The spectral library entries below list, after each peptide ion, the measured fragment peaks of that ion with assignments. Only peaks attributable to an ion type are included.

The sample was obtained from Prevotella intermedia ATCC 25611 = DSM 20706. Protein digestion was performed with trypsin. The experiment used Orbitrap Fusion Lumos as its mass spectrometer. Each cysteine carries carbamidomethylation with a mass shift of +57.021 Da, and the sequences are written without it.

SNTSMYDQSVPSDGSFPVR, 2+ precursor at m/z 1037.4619
136.076(3.4) [immonium Y]
175.119(4.2) [y1]
197.128(3.4) [int VP]
202.082(6.3) [b2]
216.098(2.7) [int NT]
285.118(2.3) [b3-H2O]
303.130(6.9) [b3]
354.213(3.5) [y3-NH3]
371.240(9.5) [y3]
372.152(7.1) [b4-H2O]
390.160(3.0) [b4]
407.158(2.6) [int YDQ]
410.138(3.6) [int MYD]
503.190(3.7) [b5-H2O]
518.310(5.8) [y4]
662.362(33.4) [y6]
666.257(2.5) [b6-H2O]
667.240(2.5) [b6-NH3]
864.424(2.8) [y8]
943.463(4.5) [y9-H2O]
944.451(5.3) [y9-NH3]
961.474(100.0) [y9]
1060.540(12.7) [y10]
1147.575(14.3) [y11]
1257.612(2.2) [y12-H2O]
1258.609(3.8) [y12-NH3]
1275.635(11.3) [y12]
1372.648(3.2) [y13-H2O]
1390.660(16.3) [y13]
1553.724(13.0) [y14]
Posterior probability: 99%

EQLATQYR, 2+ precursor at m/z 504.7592
84.044(10.3) [immonium E-H2O]
86.096(56.5) [immonium L/I]
101.071(4.8) [immonium Q]
102.055(19.4) [a1]
136.076(17.1) [immonium Y]
158.092(5.4) [y1-NH3]
173.092(6.7) [int AT]
175.119(32.0) [y1]
240.098(61.5) [b2-H2O]
241.081(8.6) [b2-NH3]
258.108(30.2) [b2]
338.182(11.2) [y2]
353.182(32.2) [b3-H2O]
367.203(11.0) [y6-H2O^2]
431.230(5.6) [y7-H2O^2]
449.214(8.4) [y3-NH3]
466.242(17.2) [y3]
567.289(77.3) [y4]
620.313(10.5) [y5-H2O]
638.327(100.0) [y5]
751.410(89.1) [y6]
862.443(6.5) [y7-NH3]
Posterior probability: 99%